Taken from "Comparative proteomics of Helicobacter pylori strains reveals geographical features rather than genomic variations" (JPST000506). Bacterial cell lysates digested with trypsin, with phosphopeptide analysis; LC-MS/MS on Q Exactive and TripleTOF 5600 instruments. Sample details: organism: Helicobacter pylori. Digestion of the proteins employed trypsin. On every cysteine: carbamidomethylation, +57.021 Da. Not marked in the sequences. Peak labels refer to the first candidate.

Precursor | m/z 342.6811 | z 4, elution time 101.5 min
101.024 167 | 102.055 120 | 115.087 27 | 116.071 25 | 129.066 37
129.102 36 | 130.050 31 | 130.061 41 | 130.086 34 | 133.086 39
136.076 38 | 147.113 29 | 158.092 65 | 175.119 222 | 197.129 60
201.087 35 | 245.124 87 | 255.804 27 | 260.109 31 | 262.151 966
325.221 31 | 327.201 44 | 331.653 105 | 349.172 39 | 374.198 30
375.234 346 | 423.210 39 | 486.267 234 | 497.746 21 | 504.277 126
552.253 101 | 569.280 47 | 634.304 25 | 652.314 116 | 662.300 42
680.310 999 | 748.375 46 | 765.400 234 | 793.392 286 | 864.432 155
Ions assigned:
- 175.119: y1 +R
- 262.151: y2 +S
- 375.234: y3 +I
- 504.277: y4 +E
- 423.210: b3 +ERH
- 552.253: b4 +E
- 680.310: b5 +Q
- 793.392: b6 +I
- 864.432: b7 +A
- 158.092: y1-NH3
- 245.124: y2-NH3
- 486.267: y4-H2O
- 662.300: b5-H2O
- 331.653: b5-H2O²⁺
- 102.055: a1
- 652.314: a5
- 765.400: a6
- 201.087: internal AE
Matches:
* ERHEQIAEISR: confident
Molecular formula: C56H94N20O20; Calculated mass: 1366.6953 Da; Error: -0.0 ppm; Backbone bonds with an ion: 8 of 10; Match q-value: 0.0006; Observed mass: 1366.695 Da; Residues whose order the peaks leave open: E1-H3